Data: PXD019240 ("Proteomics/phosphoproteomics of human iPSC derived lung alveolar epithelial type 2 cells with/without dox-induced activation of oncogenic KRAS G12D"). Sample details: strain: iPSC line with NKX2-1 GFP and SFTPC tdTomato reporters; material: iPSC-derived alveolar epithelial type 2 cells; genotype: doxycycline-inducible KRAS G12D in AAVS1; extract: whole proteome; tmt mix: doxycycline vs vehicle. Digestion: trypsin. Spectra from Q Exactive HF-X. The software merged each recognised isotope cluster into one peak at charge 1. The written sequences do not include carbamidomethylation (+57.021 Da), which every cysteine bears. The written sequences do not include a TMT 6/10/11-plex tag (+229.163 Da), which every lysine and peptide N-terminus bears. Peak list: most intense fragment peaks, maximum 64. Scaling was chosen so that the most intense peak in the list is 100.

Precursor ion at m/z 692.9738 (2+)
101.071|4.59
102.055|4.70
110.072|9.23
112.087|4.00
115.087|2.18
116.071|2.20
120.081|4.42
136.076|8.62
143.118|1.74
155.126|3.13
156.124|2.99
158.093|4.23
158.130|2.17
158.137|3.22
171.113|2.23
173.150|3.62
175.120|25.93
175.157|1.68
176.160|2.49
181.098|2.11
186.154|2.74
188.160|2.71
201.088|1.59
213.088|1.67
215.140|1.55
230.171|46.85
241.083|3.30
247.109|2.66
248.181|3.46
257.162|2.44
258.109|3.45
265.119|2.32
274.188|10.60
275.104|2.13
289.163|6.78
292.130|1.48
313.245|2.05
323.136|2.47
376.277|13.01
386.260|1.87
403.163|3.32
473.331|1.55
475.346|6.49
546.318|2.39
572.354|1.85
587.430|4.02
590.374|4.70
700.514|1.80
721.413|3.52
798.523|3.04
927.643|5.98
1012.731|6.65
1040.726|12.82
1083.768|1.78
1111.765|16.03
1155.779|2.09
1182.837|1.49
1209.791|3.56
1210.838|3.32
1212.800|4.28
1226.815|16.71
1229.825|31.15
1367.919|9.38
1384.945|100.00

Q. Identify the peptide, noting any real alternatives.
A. KLLGGLAVR
Estimated confidence: 99%

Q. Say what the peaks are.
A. 112.09 (Imm-R-NH3), 158.09 (y1-NH3), 175.12 (y1), 230.17 (cleaved tag), 257.16 (y2-NH3), 274.19 (y2), 572.35 (y6), 587.43 (b1), 700.51 (b2), 798.52 (y8), 927.64 (b5), 1012.73 (a6), 1040.73 (b6), 1083.77 (a7), 1111.77 (b7), 1182.84 (a8), 1210.84 (b8), 1384.95 (parent)

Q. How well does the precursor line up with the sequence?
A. Error -0.1 ppm vs. calculated m/z 692.9739.

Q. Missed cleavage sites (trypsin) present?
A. 1 skipped, after K1.

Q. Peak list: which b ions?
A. b1, b2, b5, b6, b7 and b8.